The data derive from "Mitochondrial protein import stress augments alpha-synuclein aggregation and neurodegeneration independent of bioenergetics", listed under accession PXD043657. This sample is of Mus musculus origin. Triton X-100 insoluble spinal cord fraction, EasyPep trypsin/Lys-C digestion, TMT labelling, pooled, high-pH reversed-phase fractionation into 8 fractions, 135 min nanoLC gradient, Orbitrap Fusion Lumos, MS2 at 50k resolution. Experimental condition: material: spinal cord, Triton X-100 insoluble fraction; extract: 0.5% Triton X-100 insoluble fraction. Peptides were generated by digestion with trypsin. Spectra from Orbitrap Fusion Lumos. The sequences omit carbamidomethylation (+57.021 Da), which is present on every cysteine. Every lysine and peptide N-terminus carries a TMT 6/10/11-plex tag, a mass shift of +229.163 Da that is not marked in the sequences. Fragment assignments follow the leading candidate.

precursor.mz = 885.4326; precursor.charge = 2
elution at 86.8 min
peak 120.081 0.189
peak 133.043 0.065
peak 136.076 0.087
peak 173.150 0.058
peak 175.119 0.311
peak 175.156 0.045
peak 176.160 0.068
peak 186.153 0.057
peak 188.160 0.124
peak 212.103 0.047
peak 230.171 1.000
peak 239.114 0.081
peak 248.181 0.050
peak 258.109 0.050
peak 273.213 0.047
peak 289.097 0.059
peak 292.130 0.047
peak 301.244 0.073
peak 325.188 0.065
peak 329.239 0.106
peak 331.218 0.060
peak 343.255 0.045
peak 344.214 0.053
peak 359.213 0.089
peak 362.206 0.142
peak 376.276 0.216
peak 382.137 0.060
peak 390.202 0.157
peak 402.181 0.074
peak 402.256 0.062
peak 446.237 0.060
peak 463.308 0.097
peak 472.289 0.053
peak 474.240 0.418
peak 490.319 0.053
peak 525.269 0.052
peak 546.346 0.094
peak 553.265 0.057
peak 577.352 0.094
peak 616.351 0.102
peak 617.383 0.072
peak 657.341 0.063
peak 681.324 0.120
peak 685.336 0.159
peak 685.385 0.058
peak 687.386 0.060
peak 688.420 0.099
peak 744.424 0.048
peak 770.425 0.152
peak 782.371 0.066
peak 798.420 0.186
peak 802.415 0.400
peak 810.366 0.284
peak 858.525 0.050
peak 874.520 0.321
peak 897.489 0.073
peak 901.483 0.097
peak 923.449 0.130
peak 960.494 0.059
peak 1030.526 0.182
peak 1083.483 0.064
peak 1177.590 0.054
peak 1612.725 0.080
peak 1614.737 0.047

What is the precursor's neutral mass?
1768.851 Da; that is (m/z − 1.00728) times 2.

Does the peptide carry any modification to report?
No modification to report.

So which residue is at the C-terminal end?
Arginine (R).

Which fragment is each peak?
175.119 y1, 446.237 y4, 687.386 y6, 960.494 y8, 390.202 b1, 553.265 b2, 681.324 b3, 810.366 b4, 923.449 b5, 1083.483 b6, 362.206 a1, 525.269 a2, 782.371 a4, 402.181 internal LCQ, 133.043 imm(C(cam)), 136.076 imm(Y), 230.171 whole tag

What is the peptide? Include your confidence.
CYQELCQLAAER 99%

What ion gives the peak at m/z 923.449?
The peak at m/z 923.449 is the ion b5, which here means the first 5 residues (CYQEL), charge 1+.

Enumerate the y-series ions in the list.
y1, y4, y6 and y8.